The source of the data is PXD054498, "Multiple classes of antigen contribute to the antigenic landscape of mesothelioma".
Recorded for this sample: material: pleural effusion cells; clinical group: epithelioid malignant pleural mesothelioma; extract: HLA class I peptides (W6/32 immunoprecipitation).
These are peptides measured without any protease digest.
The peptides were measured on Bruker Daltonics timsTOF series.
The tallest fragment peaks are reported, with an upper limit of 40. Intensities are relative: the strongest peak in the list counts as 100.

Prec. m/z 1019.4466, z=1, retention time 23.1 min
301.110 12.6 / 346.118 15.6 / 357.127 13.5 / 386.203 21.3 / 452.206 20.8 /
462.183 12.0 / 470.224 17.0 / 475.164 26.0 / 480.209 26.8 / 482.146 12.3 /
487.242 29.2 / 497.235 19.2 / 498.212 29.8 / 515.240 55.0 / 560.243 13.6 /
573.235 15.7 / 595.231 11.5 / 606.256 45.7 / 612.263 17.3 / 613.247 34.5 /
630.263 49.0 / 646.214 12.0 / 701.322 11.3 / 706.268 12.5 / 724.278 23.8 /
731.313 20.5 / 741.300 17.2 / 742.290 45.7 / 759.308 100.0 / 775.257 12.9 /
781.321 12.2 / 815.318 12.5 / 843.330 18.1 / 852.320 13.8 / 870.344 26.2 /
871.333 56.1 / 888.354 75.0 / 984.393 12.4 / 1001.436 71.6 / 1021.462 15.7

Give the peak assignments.
y_5	606.256
b_3 +GEN	301.110
b_5 +LT	515.240
b_6 +D	630.263
b_7 +E	759.308
b_8 +E	888.354
y_6-H2O	701.322
b_5-H2O	497.235
b_5-NH3	498.212
b_6-H2O	612.263
b_6-NH3	613.247
b_7-H2O	741.300
b_7-NH3	742.290
b_8-H2O	870.344
b_8-NH3	871.333
a_5	487.242
a_7	731.313
parent-H2O	1001.436
internal TDE	346.118
internal TDEE	475.164

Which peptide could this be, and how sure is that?
#1 GENLTDEEL (confidence 0.99)

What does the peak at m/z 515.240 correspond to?
Peak at m/z 515.240, assigned b_5: the first 5 residues (GENLT), charge 1+.

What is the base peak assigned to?
The peak at m/z 759.308 is the ion b_7, which here means the first 7 residues (GENLTDE), charge 1+.

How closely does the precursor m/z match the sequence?
The expected m/z is 1019.4528, making the error -6.0 ppm.